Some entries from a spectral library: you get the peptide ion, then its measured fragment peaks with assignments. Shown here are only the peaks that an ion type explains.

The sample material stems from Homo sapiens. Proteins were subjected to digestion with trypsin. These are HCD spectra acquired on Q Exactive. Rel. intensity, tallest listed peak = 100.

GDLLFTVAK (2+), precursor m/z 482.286
86.098  100.0 "immonium L/I"
201.126  54.0 "y2-NH3"
120.082  22.8 "immonium F"
72.082  17.4 "immonium V"
129.104  16.2 "y1-H2O"
565.340  15.5 "y5"
147.115  14.7 "y1"
229.121  12.1 "int DL"
84.082  9.6 "immonium K-NH3"
286.136  9.5 "b3"
678.424  9.4 "y6"
218.152  8.2 "y2"
74.061  6.6 "immonium T"
130.088  6.3 "y1-NH3"
317.223  5.6 "y3"
418.268  4.2 "y4"
171.115  3.7 "int VA"
173.058  3.5 "b2"
88.040  2.5 "immonium D"
258.149  2.4 "a3"
Estimated confidence: 99%

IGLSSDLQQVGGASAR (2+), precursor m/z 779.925
518.275  100.0 "y6"
873.463  71.9 "y9"
745.404  68.0 "y8"
1275.646  54.9 "y13"
617.344  53.2 "y7"
1188.612  52.0 "y12"
1101.577  42.9 "y11"
986.556  35.2 "y10"
171.115  32.1 "b2"
573.297  18.4 "b6"
175.120  18.1 "y1"
333.191  16.7 "y3"
856.437  15.6 "y9-NH3"
461.249  15.5 "y5"
201.126  12.0 "int LS"
258.148  11.1 "int GLS"
290.103  10.8 "int SSD"
284.201  10.0 "b3"
555.287  9.9 "b6-H2O"
403.187  9.8 "int LSSD"
240.139  8.9 "int GLS-H2O"
371.232  8.7 "b4"
942.486  7.7 "b9"
728.378  7.5 "y8-NH3"
143.120  7.4 "a2"
353.224  7.3 "b4-H2O"
1041.562  7.0 "b10"
404.231  6.5 "y4"
545.298  6.5 "a6"
814.432  6.2 "b8"
Estimated confidence: 99%

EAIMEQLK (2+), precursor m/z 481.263
86.097  100.0 "immonium L/I"
648.346  21.8 "y5"
147.115  18.6 "y1"
129.104  17.7 "y1-H2O"
104.054  11.3 "immonium M"
517.304  10.9 "y4"
130.087  9.8 "y1-NH3"
84.082  9.5 "immonium K-NH3"
173.094  8.3 "a2"
201.089  7.4 "b2"
102.056  7.2 "a1"
84.046  7.1 "immonium E-H2O"
260.199  6.4 "y2"
183.078  6.3 "b2-H2O"
389.154  6.2 "int MEQ"
101.072  5.6 "immonium Q"
761.422  5.4 "y6"
296.164  4.0 "b3-H2O"
499.285  3.9 "y4-H2O"
388.260  3.1 "y3"
261.095  2.9 "int ME"
371.232  2.9 "y3-NH3"
502.236  2.4 "int IMEQ"
472.250  2.4 "precursor-H2O++"
324.673  2.3 "y5++"
Estimated confidence: 99%

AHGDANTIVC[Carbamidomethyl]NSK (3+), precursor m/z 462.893
607.294  100.0 "y5"
129.104  60.3 "y1-H2O"
508.222  46.3 "y4"
110.073  43.1 "immonium H"
649.277  31.7 "b7-H2O"
667.284  31.0 "b7"
566.243  30.3 "b6"
147.114  28.6 "y1"
209.103  24.8 "b2"
348.193  18.3 "y3"
452.195  17.2 "b5"
720.377  11.1 "y6"
130.087  10.9 "y1-NH3"
334.148  9.6 "b7++"
Estimated confidence: 99%

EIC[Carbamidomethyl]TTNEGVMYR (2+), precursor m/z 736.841
215.142  100.0 "a2"
133.045  88.6 "immonium C(cam)"
1070.507  84.3 "y9"
969.459  81.6 "y8"
1230.549  72.6 "y10"
625.321  69.3 "y5"
868.408  68.0 "y7"
469.227  48.5 "y3"
175.122  41.6 "y1"
754.365  34.5 "y6"
136.077  34.0 "immonium Y"
385.155  29.8 "b3-H2O"
338.186  23.6 "y2"
243.138  20.3 "b2"
102.056  16.5 "a1"
225.130  13.8 "b2-H2O"
403.174  12.0 "b3"
568.295  11.6 "y4"
952.434  10.2 "y8-NH3"
Estimated confidence: 99%